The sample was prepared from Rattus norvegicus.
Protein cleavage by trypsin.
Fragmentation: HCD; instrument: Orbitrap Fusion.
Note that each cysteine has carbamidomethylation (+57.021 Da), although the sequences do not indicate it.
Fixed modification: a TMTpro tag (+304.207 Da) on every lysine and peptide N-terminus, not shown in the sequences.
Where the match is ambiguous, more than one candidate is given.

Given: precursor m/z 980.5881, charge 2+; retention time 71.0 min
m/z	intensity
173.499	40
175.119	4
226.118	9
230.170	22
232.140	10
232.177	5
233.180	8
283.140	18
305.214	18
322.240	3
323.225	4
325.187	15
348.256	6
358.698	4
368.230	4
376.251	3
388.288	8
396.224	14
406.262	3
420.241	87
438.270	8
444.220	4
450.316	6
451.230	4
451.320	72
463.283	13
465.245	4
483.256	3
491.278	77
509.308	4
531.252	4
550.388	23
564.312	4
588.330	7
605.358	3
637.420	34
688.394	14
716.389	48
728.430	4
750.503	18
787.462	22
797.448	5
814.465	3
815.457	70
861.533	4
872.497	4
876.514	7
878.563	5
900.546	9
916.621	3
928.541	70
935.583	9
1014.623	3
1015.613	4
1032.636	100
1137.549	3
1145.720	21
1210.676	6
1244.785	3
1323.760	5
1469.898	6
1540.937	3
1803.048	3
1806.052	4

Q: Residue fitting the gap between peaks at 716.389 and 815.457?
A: Spacing 99.068 -> valine (V), residue mass 99.068.

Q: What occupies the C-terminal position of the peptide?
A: Lysine [K].

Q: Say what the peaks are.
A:
226.118  int PQ
283.140  int PGQ
305.214  whole tag
325.187  int PQV
396.224  int APQV
420.241  b1
438.270  int PQVL
451.320  y1
463.283  a2
483.256  int PGQLS
491.278  b2
550.388  y2
588.330  b3
637.420  y3
688.394  a4
716.389  b4
750.503  y4
787.462  a5
797.448  b5-H2O
815.457  b5
861.533  y5-NH3
878.563  y5
900.546  a6
928.541  b6
935.583  y6
1014.623  y7-H2O
1015.613  y7-NH3
1032.636  y7
1145.720  y8
1210.676  b9
1244.785  y9
1323.760  b10
1469.898  y11
1540.937  y12

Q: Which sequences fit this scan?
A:
1. DAPQVLPGQLSVK (prob. 0.99)

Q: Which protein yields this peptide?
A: Regulating synaptic membrane exocytosis protein 1 (Rims1, Q9JIR4), residues 751 to 763.

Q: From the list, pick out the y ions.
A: y1, y2, y3, y4, y5, y6, y7, y8, y9, y11 and y12.

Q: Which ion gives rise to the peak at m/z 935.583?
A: The signal at m/z 935.583 corresponds to y6, namely the last 6 residues (GQLSVK), charge 1+.

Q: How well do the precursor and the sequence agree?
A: The calculated m/z is 980.5898, so the error is -1.7 ppm.